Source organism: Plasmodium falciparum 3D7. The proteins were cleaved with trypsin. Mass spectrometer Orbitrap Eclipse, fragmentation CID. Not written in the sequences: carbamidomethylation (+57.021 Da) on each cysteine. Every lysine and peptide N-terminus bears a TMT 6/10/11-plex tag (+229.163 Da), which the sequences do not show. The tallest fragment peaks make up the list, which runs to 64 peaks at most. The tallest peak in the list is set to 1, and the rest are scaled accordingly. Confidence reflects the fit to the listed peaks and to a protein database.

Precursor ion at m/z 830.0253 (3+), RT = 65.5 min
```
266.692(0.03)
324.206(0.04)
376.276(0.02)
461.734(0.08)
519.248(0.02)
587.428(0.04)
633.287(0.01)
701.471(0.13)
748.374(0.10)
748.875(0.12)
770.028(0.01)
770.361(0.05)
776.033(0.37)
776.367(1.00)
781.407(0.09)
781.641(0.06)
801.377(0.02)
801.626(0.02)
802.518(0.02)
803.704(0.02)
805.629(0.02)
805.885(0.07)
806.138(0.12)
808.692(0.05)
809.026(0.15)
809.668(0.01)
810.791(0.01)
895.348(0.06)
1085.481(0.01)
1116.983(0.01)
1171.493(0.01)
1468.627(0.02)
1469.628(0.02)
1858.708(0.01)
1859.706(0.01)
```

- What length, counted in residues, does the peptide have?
  It contains 15 residues.

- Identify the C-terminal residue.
  That is lysine (K).

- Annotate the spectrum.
  376.276  y1+
266.692  y2++
324.206  y3++
461.734  y5++
519.248  y6++
633.287  b3+
895.348  b5+
1171.493  b7+
748.374  y10-H3PO4++
805.885  y11-H3PO4++
1468.627  b10-H3PO4+
1858.708  b13-H3PO4+
808.692  p-CH4SO+++
748.875  y10-H3PO4++ M+1
1469.628  b10-H3PO4+ M+1
1859.706  b13-H3PO4+ M+1

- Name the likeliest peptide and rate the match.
  #1 NCEM[+15.9949]DYLLS[+79.9663]DCDDRK - very high

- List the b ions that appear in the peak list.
  b3, b5 and b7.

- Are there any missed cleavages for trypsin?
  1 in total, after R14.